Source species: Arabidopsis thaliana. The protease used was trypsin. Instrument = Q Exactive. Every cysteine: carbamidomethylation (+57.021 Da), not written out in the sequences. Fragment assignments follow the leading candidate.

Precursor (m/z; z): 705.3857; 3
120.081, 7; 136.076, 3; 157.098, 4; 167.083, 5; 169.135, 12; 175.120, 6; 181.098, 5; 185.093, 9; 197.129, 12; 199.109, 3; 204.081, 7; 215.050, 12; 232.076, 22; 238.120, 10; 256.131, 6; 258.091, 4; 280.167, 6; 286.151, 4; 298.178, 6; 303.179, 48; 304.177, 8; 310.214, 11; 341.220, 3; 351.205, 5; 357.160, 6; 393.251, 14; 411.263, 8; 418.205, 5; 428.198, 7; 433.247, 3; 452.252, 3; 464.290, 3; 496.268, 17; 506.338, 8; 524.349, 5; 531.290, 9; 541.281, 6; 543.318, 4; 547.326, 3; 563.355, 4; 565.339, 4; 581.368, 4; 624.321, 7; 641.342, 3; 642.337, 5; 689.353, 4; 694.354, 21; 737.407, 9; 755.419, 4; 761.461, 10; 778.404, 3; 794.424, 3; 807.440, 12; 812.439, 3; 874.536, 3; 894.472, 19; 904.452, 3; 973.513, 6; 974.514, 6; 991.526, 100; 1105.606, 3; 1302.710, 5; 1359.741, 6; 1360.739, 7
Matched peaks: imm(Y) = 136.076, internal PS-CO = 157.098, internal PS-H2O = 167.083, internal PV-CO = 169.135, y1 = 175.120, internal PT-H2O = 181.098, internal PS = 185.093, internal PV = 197.129, internal PT = 199.109, a2 = 204.081, b2 = 232.076, internal GPT-H2O = 238.120, internal GPT = 256.131, internal CP = 258.091, internal IPS-H2O = 280.167, y2-NH3 = 286.151, internal IPS = 298.178, y2 = 303.179, internal PVL = 310.214, internal CPV = 357.160, internal PVLT = 411.263, y3 = 418.205, b4 = 428.198, y8^2+ = 496.268, internal PVLTI = 524.349, y4 = 531.290, b5 = 541.281, internal PVLTIG = 581.368, b6-H2O = 624.321, b6 = 642.337, internal PSIYLD = 689.353, y5 = 694.354, b7-H2O = 737.407, b7 = 755.419, b8-H2O = 794.424, y6 = 807.440, b8 = 812.439, y7 = 894.472, y8-H2O = 973.513, y8-H2O M+1 = 974.514, y8 = 991.526, b11-H2O = 1105.606, y11 = 1302.710, y12 = 1359.741, y12 M+1 = 1360.739
Proposed peptide: ACPVLTIGPTIPSIYLDQR, probability 0.99
Modified residues: only the fixed ones
Formula: C95H156N24O28S
Theoretical neutral mass: 2113.1242 Da
Mass error: +5.2 ppm
Explained intensity: 82%
Bonds covered: 14 of 18
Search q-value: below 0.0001
Order not fixed by the main ion series: A1-C2, P3-V4, P9-I11